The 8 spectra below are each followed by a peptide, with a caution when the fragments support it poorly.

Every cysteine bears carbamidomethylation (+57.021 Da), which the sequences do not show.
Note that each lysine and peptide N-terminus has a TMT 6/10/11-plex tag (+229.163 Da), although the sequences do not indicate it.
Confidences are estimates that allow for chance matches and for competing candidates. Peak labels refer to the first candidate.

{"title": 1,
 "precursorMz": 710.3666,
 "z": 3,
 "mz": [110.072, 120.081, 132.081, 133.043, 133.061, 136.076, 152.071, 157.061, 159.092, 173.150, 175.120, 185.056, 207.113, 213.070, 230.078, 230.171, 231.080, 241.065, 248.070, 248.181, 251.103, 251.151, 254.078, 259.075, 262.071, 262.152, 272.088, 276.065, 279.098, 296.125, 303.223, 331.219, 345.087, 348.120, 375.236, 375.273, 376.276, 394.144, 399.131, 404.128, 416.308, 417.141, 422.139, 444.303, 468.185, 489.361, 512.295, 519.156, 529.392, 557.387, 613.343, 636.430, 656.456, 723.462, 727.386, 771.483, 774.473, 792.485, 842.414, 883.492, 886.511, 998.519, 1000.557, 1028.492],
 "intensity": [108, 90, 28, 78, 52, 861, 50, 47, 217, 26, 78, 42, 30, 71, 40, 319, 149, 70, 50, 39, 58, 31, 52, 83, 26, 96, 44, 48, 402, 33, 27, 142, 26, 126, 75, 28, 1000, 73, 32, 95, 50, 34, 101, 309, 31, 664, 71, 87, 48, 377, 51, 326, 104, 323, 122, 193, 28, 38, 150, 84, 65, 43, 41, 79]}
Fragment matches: 175.120 -> y_1, 262.152 -> y_2, 375.236 -> y_3, 512.295 -> y_4, 613.343 -> y_5, 727.386 -> y_6, 842.414 -> y_7, 1028.492 -> y_8, 331.219 -> b_1, 444.303 -> b_2, 557.387 -> b_3, 656.456 -> b_4, 771.483 -> b_5, 886.511 -> b_6, 1000.557 -> b_7, 303.223 -> a_1, 416.308 -> a_2, 529.392 -> a_3, 468.185 -> internal N[Deamidated]NTH, 110.072 -> H immonium, 159.092 -> W immonium, 230.171 -> cleaved tag
Suggested sequence: TILVDN[Deamidated]NTWN[Deamidated]NTHISR
Confidence in the match: 0.90
Also possible: TILVDNN[Deamidated]TWN[Deamidated]NTHISR - 0.05
Positional isomers that this scan does not fully resolve.
Organism: Mus musculus

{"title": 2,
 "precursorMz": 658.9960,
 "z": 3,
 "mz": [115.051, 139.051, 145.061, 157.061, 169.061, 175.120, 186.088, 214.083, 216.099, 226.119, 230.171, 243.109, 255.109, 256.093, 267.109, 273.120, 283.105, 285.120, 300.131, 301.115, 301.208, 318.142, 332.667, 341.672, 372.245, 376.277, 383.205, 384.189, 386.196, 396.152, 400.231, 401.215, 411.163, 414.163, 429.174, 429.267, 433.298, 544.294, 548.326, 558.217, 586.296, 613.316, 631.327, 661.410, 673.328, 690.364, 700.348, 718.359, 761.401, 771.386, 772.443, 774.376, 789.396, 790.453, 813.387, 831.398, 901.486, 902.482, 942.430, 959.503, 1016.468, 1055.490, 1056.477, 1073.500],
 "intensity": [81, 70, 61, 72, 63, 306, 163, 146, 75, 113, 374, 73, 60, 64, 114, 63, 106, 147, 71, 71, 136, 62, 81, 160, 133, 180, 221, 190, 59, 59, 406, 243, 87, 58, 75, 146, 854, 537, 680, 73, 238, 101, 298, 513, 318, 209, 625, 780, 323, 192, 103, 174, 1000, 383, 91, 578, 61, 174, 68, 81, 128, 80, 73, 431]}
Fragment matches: 175.120 -> y_1, 400.231 -> y_3, 586.296 -> y_5, 673.328 -> y_6, 774.376 -> y_7, 831.398 -> y_8, 1073.500 -> y_11, 301.208 -> b_1, 372.245 -> b_2, 429.267 -> b_3, 544.294 -> b_4, 631.327 -> b_5, 718.359 -> b_6, 789.396 -> b_7, 902.482 -> b_8, 959.503 -> b_9, 383.205 -> y_3-NH3, 813.387 -> y_8-H2O, 942.430 -> y_9-NH3, 1055.490 -> y_11-H2O, 1056.477 -> y_11-NH3, 613.316 -> b_5-H2O, 700.348 -> b_6-H2O, 771.386 -> b_7-H2O, 690.364 -> a_6, 761.401 -> a_7, 115.051 -> internal GG, 145.061 -> internal SG, 186.088 -> internal GQ, 226.119 -> internal PQ, 243.109 -> internal GGQ, 300.131 -> internal GGQG, 230.171 -> cleaved tag
Suggested sequence: AAGN[Deamidated]SSALGGQGTSGQ[Deamidated]PQR
Confidence in the match: 0.55
Also possible: AAGN[Deamidated]SSALGGQGTSGQPQ[Deamidated]R - 0.45
Positional isomers that this scan does not fully resolve.
Organism: Mus musculus

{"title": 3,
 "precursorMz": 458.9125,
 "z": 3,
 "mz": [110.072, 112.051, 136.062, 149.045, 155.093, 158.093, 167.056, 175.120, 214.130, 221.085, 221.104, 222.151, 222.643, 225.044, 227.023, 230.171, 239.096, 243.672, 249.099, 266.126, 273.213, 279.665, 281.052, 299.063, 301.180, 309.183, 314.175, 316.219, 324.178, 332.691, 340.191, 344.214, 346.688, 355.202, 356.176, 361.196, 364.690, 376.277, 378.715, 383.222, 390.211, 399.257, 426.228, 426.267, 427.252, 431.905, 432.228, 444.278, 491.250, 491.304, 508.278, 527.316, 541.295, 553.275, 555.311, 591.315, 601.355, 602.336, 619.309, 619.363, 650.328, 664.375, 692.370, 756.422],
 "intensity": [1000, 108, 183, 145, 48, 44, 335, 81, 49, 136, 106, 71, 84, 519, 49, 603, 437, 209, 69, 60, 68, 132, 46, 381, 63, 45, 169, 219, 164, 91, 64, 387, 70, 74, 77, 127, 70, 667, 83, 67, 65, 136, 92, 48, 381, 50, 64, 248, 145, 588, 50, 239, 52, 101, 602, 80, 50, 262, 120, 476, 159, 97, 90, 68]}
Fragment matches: 376.277 -> y_1, 491.304 -> y_2, 619.363 -> y_3, 756.422 -> y_4, 378.715 -> y_4 2+, 344.214 -> b_1, 491.250 -> b_2, 619.309 -> b_3, 601.355 -> y_3-H2O, 602.336 -> y_3-NH3, 427.252 -> b_2-CH4SO, 555.311 -> b_3-CH4SO, 692.370 -> b_4-CH4SO, 316.219 -> a_1, 591.315 -> a_3, 110.072 -> H immonium, 230.171 -> cleaved tag
Suggested sequence: NM[Oxidation]QHQN[Deamidated]K
Confidence in the match: 0.99
Organism: Mus musculus

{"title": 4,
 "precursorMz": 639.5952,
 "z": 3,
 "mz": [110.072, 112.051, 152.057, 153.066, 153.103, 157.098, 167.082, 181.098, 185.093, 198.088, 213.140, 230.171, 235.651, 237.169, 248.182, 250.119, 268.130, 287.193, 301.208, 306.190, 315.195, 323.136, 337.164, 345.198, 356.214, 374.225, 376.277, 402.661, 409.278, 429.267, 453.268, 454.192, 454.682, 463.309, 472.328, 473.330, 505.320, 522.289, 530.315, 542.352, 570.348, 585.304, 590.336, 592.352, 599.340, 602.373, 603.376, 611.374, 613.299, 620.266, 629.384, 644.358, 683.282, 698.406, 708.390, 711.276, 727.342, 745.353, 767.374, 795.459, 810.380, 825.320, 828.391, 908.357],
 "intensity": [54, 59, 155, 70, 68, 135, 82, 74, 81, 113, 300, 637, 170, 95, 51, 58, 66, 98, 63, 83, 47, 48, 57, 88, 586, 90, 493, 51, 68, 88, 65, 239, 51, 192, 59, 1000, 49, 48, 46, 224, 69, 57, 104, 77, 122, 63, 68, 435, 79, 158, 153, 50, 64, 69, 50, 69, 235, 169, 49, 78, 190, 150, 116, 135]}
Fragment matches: 376.277 -> y_1, 473.330 -> y_2, 237.169 -> y_2 2+, 287.193 -> b_1, 454.192 -> b_2, 711.276 -> b_4, 825.320 -> b_5, 542.352 -> y_3-H3PO4, 629.384 -> y_4-H3PO4, 315.195 -> y_4-H3PO4 2+, 356.214 -> b_2-H3PO4, 453.268 -> b_3-H3PO4, 613.299 -> b_4-H3PO4, 908.357 -> b_6-H3PO4, 683.282 -> a_4, 157.098 -> internal PS-CO, 167.082 -> internal PS-H2O, 185.093 -> internal PS, 230.171 -> cleaved tag
Suggested sequence: GS[Phospho]PCNT[Phospho]PSSS[Phospho]PK
Confidence in the match: 0.80
Also possible: GS[Phospho]PCNTPS[Phospho]SS[Phospho]PK - 0.10
Positional isomers that this scan does not fully resolve.

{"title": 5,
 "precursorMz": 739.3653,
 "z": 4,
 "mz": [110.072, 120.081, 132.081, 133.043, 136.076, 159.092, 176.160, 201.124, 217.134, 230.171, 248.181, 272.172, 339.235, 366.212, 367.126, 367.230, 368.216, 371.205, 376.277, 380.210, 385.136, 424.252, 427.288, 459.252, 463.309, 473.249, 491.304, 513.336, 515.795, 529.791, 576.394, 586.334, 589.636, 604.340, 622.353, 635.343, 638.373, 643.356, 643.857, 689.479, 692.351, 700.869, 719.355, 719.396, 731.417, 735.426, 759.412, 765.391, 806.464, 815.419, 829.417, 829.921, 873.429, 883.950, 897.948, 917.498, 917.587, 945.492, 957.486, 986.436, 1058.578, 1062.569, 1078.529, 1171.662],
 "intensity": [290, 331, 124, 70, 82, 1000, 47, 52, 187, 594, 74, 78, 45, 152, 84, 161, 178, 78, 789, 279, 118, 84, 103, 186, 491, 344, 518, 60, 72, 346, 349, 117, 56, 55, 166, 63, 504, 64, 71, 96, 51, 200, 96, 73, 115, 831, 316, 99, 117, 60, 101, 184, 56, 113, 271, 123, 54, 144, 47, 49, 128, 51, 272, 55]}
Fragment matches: 376.277 -> y_1, 491.304 -> y_2, 638.373 -> y_3, 735.426 -> y_4, 368.216 -> y_4 2+, 806.464 -> y_5, 367.230 -> b_1, 424.252 -> b_2, 622.353 -> b_4, 759.412 -> b_5, 380.210 -> b_5 2+, 945.492 -> b_6, 473.249 -> b_6 2+, 1058.578 -> b_7, 529.791 -> b_7 2+, 1171.662 -> b_8, 586.334 -> b_8 2+, 643.356 -> b_9 2+, 700.869 -> b_10 2+, 765.391 -> b_11 2+, 873.429 -> b_13 2+, 604.340 -> b_4-H2O, 371.205 -> b_5-H2O 2+, 692.351 -> b_10-NH3 2+, 339.235 -> a_1, 731.417 -> a_5, 917.498 -> a_6, 110.072 -> H immonium, 120.081 -> F immonium, 133.043 -> C(cam) immonium, 159.092 -> W immonium, 230.171 -> cleaved tag, 643.857 -> b_9 2+ iso1
Suggested sequence: HGPTHWLLNN[Deamidated]ETDCGWAPFDK
Confidence in the match: 0.65
Also possible: HGPTHWLLN[Deamidated]NETDCGWAPFDK - 0.25
Organism: Mus musculus

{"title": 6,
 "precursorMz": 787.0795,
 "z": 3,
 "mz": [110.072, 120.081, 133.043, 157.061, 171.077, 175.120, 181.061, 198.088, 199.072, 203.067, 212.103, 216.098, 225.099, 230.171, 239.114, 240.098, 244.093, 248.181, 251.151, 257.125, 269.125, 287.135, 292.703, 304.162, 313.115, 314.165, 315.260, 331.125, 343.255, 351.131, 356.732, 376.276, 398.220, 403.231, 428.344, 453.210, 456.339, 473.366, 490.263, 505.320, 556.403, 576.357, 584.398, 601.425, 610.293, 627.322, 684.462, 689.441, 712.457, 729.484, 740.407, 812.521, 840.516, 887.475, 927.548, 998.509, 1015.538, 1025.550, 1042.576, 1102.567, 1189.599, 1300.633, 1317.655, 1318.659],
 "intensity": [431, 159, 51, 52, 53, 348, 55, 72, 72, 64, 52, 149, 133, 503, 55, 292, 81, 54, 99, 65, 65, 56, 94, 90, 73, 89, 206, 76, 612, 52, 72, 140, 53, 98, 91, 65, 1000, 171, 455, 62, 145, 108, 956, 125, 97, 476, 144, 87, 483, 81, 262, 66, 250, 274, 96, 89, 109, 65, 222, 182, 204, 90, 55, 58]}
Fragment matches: 175.120 -> y_1, 304.162 -> y_2, 403.231 -> y_3, 490.263 -> y_4, 627.322 -> y_5, 314.165 -> y_5 2+, 740.407 -> y_6, 887.475 -> y_7, 1015.538 -> y_8, 1102.567 -> y_9, 1189.599 -> y_10, 1317.655 -> y_11, 343.255 -> b_1, 456.339 -> b_2, 584.398 -> b_3, 712.457 -> b_4, 840.516 -> b_5, 927.548 -> b_6, 1042.576 -> b_7, 287.135 -> y_2-NH3, 610.293 -> y_5-NH3, 998.509 -> y_8-NH3, 1300.633 -> y_11-NH3, 1025.550 -> b_7-NH3, 315.260 -> a_1, 428.344 -> a_2, 556.403 -> a_3, 684.462 -> a_4, 812.521 -> a_5, 198.088 -> internal QS-H2O, 203.067 -> internal SN[Deamidated], 216.098 -> internal QS, 225.099 -> internal HS, 244.093 -> internal N[Deamidated]Q, 251.151 -> internal LH, 257.125 -> internal QQ, 313.115 -> internal QSN[Deamidated]-H2O, 331.125 -> internal QSN[Deamidated], 398.220 -> internal FLH, 453.210 -> internal HSVE, 110.072 -> H immonium, 120.081 -> F immonium, 230.171 -> cleaved tag, 1318.659 -> y_11 iso1
Suggested sequence: LLQQQSN[Deamidated]QSSQFLHSVER
Confidence in the match: 0.98
Organism: Mus musculus

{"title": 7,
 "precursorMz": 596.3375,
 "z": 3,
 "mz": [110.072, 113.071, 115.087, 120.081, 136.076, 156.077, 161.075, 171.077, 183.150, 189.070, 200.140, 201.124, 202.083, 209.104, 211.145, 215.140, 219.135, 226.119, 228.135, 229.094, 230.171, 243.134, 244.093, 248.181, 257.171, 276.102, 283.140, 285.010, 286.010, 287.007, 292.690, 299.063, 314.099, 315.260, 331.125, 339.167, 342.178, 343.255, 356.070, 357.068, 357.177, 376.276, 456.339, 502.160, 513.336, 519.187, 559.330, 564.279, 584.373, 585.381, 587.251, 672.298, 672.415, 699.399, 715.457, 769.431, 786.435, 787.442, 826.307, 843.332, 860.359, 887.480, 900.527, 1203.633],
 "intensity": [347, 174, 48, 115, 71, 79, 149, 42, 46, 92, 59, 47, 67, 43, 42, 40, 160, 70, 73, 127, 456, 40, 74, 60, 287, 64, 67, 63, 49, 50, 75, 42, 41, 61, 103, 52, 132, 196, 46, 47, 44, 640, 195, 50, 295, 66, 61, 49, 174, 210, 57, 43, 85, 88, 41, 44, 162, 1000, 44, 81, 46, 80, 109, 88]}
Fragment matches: 376.276 -> y_1, 343.255 -> b_1, 456.339 -> b_2, 585.381 -> b_3, 672.415 -> b_4, 787.442 -> b_5, 769.431 -> b_5-H2O, 315.260 -> a_1, 110.072 -> H immonium, 120.081 -> F immonium, 230.171 -> cleaved tag
Suggested sequence: IIESDHPFQNK with an M+1 precursor
Confidence in the match: 0.90

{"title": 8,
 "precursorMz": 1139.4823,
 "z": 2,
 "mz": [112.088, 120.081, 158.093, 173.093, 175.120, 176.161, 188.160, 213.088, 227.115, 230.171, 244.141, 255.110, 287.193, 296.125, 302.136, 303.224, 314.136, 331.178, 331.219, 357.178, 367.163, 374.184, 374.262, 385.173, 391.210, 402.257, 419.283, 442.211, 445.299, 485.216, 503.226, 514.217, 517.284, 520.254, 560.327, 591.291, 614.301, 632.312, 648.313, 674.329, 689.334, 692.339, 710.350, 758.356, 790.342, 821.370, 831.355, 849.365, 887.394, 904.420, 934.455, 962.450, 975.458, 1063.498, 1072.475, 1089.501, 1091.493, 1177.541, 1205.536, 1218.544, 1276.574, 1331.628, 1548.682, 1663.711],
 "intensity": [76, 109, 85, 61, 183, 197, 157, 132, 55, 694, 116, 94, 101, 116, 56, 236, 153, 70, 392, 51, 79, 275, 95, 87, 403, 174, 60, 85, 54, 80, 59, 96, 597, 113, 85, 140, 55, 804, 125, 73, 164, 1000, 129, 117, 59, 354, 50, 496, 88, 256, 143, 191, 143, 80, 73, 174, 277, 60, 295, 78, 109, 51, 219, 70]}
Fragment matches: 175.120 -> y_1, 331.219 -> b_1, 402.257 -> b_2, 517.284 -> b_3, 632.312 -> b_4, 689.334 -> b_5, 849.365 -> b_6, 962.450 -> b_7, 1091.493 -> b_8, 1205.536 -> b_9, 1276.574 -> b_10, 158.093 -> y_1-NH3, 244.141 -> y_2-H3PO4, 391.210 -> y_3-H3PO4, 520.254 -> y_4-H3PO4, 591.291 -> y_5-H3PO4, 692.339 -> y_6-H3PO4, 904.420 -> y_8-H3PO4, 975.458 -> y_9-H3PO4, 1089.501 -> y_10-H3PO4, 1218.544 -> y_11-H3PO4, 1331.628 -> y_12-H3PO4, 1548.682 -> y_14-H3PO4, 1663.711 -> y_15-H3PO4, 614.301 -> b_4-H2O, 831.355 -> b_6-H2O, 303.224 -> a_1, 374.262 -> a_2, 821.370 -> a_6, 934.455 -> a_7, 1063.498 -> a_8, 1177.541 -> a_9, 173.093 -> internal TA, 213.088 -> internal PD, 296.125 -> internal PDT-H2O, 302.136 -> internal TAE, 314.136 -> internal PDT, 357.178 -> internal LEN, 385.173 -> internal APDT, 514.217 -> internal PDTAE, 112.088 -> R-NH3 immonium, 120.081 -> F immonium, 230.171 -> cleaved tag
Suggested sequence: TADDGCLENAPDTAEFS[Phospho]R
Confidence in the match: 0.99
Organism: Mus musculus

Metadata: Material from Mus musculus was analysed. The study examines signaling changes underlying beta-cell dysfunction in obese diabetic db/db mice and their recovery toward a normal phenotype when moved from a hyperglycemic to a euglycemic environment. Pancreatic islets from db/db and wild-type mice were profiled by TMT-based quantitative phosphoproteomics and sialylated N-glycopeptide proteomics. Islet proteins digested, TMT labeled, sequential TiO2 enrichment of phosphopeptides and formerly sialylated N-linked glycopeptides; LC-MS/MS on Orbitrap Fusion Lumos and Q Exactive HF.